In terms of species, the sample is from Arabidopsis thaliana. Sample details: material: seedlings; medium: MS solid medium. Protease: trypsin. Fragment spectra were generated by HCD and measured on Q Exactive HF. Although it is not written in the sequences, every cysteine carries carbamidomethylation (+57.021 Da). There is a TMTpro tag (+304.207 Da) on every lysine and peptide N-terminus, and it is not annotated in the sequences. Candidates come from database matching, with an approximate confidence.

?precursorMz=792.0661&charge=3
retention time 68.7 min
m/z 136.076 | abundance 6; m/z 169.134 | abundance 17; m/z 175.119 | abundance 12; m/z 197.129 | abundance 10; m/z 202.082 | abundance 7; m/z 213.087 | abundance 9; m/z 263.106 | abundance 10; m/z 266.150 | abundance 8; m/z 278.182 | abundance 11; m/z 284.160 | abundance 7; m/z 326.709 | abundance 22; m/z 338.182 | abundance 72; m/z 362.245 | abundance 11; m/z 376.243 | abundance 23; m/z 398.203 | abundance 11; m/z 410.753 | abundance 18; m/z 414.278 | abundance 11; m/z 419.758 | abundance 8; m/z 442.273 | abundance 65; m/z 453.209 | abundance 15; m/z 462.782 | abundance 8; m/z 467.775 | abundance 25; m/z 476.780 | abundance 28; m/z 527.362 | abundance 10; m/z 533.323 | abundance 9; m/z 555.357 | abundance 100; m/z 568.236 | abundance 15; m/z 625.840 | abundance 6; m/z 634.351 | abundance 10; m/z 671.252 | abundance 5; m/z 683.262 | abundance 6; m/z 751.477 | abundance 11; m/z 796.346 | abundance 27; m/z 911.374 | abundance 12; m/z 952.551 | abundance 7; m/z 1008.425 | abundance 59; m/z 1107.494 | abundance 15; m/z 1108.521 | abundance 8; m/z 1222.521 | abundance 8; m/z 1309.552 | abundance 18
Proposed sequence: HLPVSNISDVPDLDDDYR
Probability correct: 0.99
Monoisotopic mass: 2373.1773 Da | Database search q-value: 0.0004 | Protein: 1-aminocyclopropane-1-carboxylate oxidase 4 (ACO4, Q06588) | Precursor neutral mass: 2373.176 Da
Fragment annotation: 136.08 -> immonium Y, 169.13 -> int. PV-CO, 175.12 -> y(1)+, 197.13 -> int. PV, 202.08 -> int. SN, 213.09 -> int. PD, 266.15 -> int. PVS-H2O, 278.18 -> b(2)++, 284.16 -> int. PVS, 326.71 -> b(3)++, 338.18 -> y(2)+, 376.24 -> b(4)++, 398.20 -> int. PVSN, 410.75 -> b(5)-H2O++, 414.28 -> a(1)+, 419.76 -> b(5)++, 442.27 -> b(1)+, 453.21 -> y(3)+, 467.78 -> b(6)-H2O++, 476.78 -> b(6)++, 527.36 -> a(2)+, 533.32 -> b(7)++, 555.36 -> b(2)+, 568.24 -> y(4)+, 625.84 -> b(9)-NH3++, 634.35 -> b(9)++, 671.25 -> int. PDLDDD, 683.26 -> y(5)+, 751.48 -> b(4)+, 796.35 -> y(6)+, 911.37 -> y(7)+, 952.55 -> b(6)+, 1008.43 -> y(8)+, 1107.49 -> y(9)+, 1222.52 -> y(10)+, 1309.55 -> y(11)+